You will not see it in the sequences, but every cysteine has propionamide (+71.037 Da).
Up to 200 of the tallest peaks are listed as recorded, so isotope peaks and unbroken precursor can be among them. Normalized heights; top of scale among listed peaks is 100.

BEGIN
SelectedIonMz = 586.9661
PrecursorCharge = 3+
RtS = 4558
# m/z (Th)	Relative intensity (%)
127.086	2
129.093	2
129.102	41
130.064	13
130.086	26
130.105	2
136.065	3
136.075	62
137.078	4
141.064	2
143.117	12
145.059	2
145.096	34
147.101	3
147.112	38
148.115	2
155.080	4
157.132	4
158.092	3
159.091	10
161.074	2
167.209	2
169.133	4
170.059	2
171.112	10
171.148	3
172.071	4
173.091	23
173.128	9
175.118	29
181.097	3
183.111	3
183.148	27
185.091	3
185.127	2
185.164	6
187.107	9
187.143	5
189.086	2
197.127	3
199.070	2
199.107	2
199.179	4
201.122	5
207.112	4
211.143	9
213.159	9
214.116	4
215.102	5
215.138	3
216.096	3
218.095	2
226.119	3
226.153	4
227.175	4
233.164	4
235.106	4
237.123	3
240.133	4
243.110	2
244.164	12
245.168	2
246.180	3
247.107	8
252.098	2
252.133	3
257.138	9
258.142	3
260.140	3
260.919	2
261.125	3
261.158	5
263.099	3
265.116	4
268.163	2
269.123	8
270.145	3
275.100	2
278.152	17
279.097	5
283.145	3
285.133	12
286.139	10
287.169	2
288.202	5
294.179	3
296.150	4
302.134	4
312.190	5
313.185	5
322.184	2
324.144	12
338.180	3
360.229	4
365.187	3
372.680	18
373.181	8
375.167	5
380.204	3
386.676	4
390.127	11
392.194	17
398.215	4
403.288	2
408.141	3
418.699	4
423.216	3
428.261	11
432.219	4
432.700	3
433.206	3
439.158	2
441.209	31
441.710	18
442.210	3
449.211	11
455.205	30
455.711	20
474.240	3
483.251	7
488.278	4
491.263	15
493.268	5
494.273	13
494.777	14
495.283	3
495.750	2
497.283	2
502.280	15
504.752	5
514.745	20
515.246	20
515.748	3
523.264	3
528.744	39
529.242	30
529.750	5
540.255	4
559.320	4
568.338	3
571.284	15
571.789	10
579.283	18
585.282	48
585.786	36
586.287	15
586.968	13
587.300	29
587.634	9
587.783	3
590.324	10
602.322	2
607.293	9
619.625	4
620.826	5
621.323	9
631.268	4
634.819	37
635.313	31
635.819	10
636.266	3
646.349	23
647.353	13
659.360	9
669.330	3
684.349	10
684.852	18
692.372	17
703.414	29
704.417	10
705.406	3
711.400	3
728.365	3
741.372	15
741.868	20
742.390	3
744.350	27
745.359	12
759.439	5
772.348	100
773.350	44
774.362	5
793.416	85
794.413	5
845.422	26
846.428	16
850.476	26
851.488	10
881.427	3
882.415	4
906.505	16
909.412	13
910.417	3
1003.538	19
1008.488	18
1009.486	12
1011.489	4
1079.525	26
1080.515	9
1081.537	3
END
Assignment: YREWHHFLVVNMK (0.99)
Modified residues: none
Calculated mass: 1757.8824 Da
Error: -3.4 ppm
Bonds covered: 9 of 12
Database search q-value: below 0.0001
Protein: Phosphatidylethanolamine-binding protein 1 (PEBP1, P30086)
Position in protein: 81-93
Organism: Homo sapiens
Neutral mass: 1757.876 Da
Order taken from the database: Y1-E3, W4-H5
Annotation:
b5: 772.35
Imm-Y: 136.08
b8++: 585.28
b5 iso1: 773.35
y1-H2O: 129.10
b7++: 528.74
y1: 147.11
b9++: 634.82
b8++ iso1: 585.79
b6++: 455.21
b7++ iso1: 529.24
y6: 703.41
a5: 744.35
y1-NH3: 130.09
y7: 850.48
b11++ iso1: 741.87
b6++ iso1: 455.71
y3: 392.19
y2: 278.15
y4: 491.26
b11++: 741.37
b8++ iso2: 586.29
y8++ iso1: 494.78
b6: 909.41
y8++: 494.27
prec+++: 586.97
a5 iso1: 745.36
b3: 449.21
Imm-W: 159.09
y5: 590.32
y6 iso1: 704.42
b10++: 684.35
internal VVN: 313.19
y3-NH3: 375.17
internal FLV: 360.23
internal HFL: 398.22
b5++: 386.68
Imm-Y iso1: 137.08
b6 iso1: 910.42
y2-NH3: 261.13
y8++ iso2: 495.28
y4-NH3: 474.24
y2-H2O: 260.14
y1 iso1: 148.12
internal HFLV: 497.28
y1-H2O iso1: 130.11

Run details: Sample source (organism): Homo sapiens. Conditions of this sample: material: brain tissue, Brodmann area 39; extract: sarkosyl-insoluble fraction; clinical group: corticobasal degeneration. Enzymatic digestion was performed using trypsin. Fragment spectra were generated by HCD and measured on Q Exactive HF.